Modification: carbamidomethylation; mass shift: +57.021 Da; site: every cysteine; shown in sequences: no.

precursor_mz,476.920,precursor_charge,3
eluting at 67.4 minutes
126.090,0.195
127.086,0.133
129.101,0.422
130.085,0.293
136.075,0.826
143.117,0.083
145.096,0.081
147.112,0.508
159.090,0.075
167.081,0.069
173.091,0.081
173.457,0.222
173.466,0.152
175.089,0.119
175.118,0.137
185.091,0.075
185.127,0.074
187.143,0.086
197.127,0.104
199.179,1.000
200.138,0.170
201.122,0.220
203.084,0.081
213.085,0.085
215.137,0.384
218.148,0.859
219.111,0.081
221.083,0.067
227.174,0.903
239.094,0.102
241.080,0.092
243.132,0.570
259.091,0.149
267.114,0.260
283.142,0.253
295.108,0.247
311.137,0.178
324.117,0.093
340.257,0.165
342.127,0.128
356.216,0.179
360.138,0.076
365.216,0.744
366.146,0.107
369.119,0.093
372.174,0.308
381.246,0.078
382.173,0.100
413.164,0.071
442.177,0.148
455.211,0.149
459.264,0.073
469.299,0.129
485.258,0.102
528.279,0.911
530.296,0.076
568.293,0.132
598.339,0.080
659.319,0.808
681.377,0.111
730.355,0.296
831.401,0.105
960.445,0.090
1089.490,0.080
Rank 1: ILLEETAMYFAK
Confidence in the match: secure
Modifications: none | Elemental formula: C67H105N13O19S | Intensity explained: 84% | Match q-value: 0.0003 | Residues the ladder does not order: none
Ion assignments:
| m/z | ion |
|---|---|
| 129.10 | y1-H2O |
| 130.09 | y1-NH3 |
| 136.08 | imm. Y |
| 145.10 | int. TA-CO |
| 147.11 | y1 |
| 173.09 | int. TA |
| 175.09 | int. AM-CO |
| 199.18 | a2 |
| 200.14 | y2-H2O |
| 201.12 | y2-NH3 |
| 203.08 | int. AM |
| 215.14 | int. LE-CO |
| 218.15 | y2 |
| 219.11 | int. FA |
| 227.17 | b2 |
| 241.08 | int. EE-H2O |
| 243.13 | int. LE |
| 259.09 | int. EE |
| 267.11 | int. MY-CO |
| 283.14 | int. YF-CO |
| 295.11 | int. MY |
| 311.14 | int. YF |
| 340.26 | b3 |
| 342.13 | int. EET-H2O |
| 356.22 | int. LLE |
| 360.14 | int. EET |
| 365.22 | y3 |
| 366.15 | int. AMY |
| 372.17 | int. LEE |
| 382.17 | int. YFA |
| 442.18 | int. MYF |
| 469.30 | b4 |
| 485.26 | int. LLEE |
| 528.28 | y4 |
| 598.34 | b5 |
| 659.32 | y5 |
| 681.38 | b6-H2O |
| 730.36 | y6 |
| 831.40 | y7 |
| 960.45 | y8 |
| 1089.49 | y9 |

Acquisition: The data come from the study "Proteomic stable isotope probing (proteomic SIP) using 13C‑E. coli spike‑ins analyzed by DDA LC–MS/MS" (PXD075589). The sample: organism: mouse gut microbiome with Escherichia coli spike-in; material: feces peptides spiked with E. coli peptides; treatment: 13C-labeled E. coli peptide spike-in; dose: 50 atom% 13C. Proteins were digested with trypsin. The instrument in this experiment was Orbitrap Fusion; ions were fragmented by HCD.